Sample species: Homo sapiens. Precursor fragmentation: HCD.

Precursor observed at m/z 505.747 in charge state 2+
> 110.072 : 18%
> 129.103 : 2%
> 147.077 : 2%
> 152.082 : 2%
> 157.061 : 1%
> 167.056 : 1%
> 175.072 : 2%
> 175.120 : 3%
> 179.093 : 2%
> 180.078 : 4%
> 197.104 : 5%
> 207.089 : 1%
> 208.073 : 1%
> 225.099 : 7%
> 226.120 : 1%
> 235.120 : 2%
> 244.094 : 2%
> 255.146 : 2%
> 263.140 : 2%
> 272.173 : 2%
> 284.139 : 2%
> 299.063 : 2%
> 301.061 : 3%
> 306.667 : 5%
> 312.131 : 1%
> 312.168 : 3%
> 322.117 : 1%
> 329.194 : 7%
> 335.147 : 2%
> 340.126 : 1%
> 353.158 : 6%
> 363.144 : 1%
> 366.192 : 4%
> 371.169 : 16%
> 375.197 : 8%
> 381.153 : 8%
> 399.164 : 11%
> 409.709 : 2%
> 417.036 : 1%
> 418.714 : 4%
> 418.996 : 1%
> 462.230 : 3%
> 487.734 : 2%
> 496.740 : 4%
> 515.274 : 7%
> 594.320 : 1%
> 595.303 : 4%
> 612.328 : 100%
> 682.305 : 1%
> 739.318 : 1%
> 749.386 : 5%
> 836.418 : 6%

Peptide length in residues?
Peptide length = 9 residues.

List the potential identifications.
SSSHPWGPR (confidence 99%)

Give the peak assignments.
110.07  immonium H
147.08  a2
157.06  b2-H2O
175.07  b2
175.12  y1
197.10  internal-SH-CO
207.09  internal-SH-H2O
225.10  internal-SH
235.12  internal-HP
244.09  b3-H2O
255.15  y2-NH3
272.17  y2
284.14  internal-PW
306.67  y5++
312.13  internal-SSH
312.17  y3-NH3
329.19  y3
371.17  a4
375.20  y6++
381.15  b4-H2O
399.16  b4
409.71  y7-H2O++
418.71  y7++
462.23  y8++
496.74  precursor-H2O++
515.27  y4
595.30  y5-NH3
612.33  y5
739.32  b7
749.39  y6
836.42  y7

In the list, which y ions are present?
y1, y2, y3, y4, y5, y6, y7 and y8.

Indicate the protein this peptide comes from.
Sialic acid-binding Ig-like lectin 10 (SIGLEC10, Q96LC7), residues 296 to 304; it is shared, with other genes numbering 2.

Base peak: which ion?
What appears at m/z 612.328 is y5, namely the last 5 residues (PWGPR), charge 1+.